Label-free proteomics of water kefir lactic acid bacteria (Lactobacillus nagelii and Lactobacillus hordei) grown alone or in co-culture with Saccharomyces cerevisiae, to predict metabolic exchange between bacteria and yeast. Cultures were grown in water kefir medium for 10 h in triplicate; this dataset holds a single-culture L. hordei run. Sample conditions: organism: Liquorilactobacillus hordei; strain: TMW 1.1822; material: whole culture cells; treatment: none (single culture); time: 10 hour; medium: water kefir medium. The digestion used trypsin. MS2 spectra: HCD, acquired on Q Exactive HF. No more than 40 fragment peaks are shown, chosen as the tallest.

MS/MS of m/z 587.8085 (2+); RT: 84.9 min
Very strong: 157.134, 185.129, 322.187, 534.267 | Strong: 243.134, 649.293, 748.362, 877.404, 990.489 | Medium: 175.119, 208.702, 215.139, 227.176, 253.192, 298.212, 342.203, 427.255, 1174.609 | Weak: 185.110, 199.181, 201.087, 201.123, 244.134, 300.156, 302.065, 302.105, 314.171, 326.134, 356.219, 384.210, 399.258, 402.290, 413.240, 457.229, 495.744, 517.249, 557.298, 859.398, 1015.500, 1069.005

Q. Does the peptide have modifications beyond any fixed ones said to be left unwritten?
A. Nope.

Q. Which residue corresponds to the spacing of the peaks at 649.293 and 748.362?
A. Difference 99.069, in line with valine (V) (residue mass 99.068).

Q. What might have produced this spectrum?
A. ALLEVDPDFR
Confidence: 99%

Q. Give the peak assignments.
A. 534.267 -> y4, 322.187 -> y2, 185.129 -> b2, 157.134 -> a2, 748.362 -> y6, 877.404 -> y7, 243.134 -> int LE, 990.489 -> y8, 649.293 -> y5, 215.139 -> int LE-CO, 298.212 -> b3, 427.255 -> b4, 1174.609 -> precursor, 175.119 -> y1, 227.176 -> int LL, 342.203 -> int LEV, 399.258 -> a4, 859.398 -> y7-H2O, 199.181 -> int LL-CO, 356.219 -> int LLE, 457.229 -> int LEVD, 495.744 -> y8^2